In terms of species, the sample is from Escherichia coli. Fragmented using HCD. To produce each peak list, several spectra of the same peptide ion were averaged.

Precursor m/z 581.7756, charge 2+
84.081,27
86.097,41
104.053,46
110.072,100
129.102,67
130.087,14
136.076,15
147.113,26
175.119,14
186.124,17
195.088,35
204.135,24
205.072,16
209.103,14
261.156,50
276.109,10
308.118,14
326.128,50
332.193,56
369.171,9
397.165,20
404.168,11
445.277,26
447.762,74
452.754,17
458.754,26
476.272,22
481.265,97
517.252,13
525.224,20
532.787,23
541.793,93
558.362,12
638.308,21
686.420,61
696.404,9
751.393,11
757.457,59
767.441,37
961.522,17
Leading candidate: MGH[+79.9663]AGAIIAGGK [high]
PTMs: phosphorylation on H3; Molecular formula: C46H80N15O16PS; Calculated monoisotopic mass: 1161.5366 Da; Matched intensity: 49%; Cleavages seen: 8 of 11; Source protein: Succinate--CoA ligase [ADP-forming] subunit alpha (sucD, P0AGE9); Species: Escherichia coli
Explained peaks: 110.072: Imm-H | 129.102: y1-H2O | 686.420: y8 | 757.457: y9 | 332.193: y4 | 261.156: y3 | 104.053: Imm-M | 86.097: Imm-L/I | 84.081: Imm-K-NH3 | 445.277: y5 | 147.113: y1 | 204.135: y2 | 532.787: precursor-H3PO4²⁺ | 186.124: y2-H2O | 130.087: y1-NH3 | 558.362: y6